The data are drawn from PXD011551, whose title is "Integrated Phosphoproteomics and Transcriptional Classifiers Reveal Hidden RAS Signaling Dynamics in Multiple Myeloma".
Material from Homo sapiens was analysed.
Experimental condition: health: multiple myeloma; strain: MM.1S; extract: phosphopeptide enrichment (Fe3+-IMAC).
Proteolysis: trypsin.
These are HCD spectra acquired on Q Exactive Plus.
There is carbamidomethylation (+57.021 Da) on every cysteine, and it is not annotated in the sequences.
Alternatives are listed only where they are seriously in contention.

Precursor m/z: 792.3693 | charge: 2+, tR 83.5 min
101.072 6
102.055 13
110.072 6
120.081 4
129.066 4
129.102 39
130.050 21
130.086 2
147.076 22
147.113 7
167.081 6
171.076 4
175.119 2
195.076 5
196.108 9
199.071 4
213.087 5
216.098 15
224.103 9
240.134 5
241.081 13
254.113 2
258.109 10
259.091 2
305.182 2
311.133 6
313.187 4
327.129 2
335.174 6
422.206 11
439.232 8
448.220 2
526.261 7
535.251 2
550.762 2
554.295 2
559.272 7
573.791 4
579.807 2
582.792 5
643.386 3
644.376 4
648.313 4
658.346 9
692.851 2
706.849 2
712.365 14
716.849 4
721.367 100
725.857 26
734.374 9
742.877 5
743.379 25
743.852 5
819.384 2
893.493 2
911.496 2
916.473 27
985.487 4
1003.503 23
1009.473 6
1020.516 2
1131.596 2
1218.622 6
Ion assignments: y1 +K at 147.113, y3 +GM at 335.174, y4 +S at 422.206, y5 +H at 559.272, y8 +PFL at 916.473, y9 +S at 1003.503, y10 +K at 1131.596, y11 +S at 1218.622, y12++ +P at 658.346, y1-H2O at 129.102, y1-NH3 at 130.086, y9-H2O at 985.487, y13-H3PO4++ at 692.851, b2-H3PO4 at 171.076, precursor-H3PO4++ at 743.379, int PSK at 313.187, imm. H at 110.072, imm. F at 120.081
Peptide candidates:
#1 TS(ph)PSKSPFLHSGMK (prob. 95%)
Modifications: phosphorylation on S2
Molecular formula: C66H107N18O23PS
Explained intensity: 33%
Taxon: Homo sapiens
Observed mass: 1582.724 Da
Order not shown by the fragments: T1-S2, P7-L9, G12-M13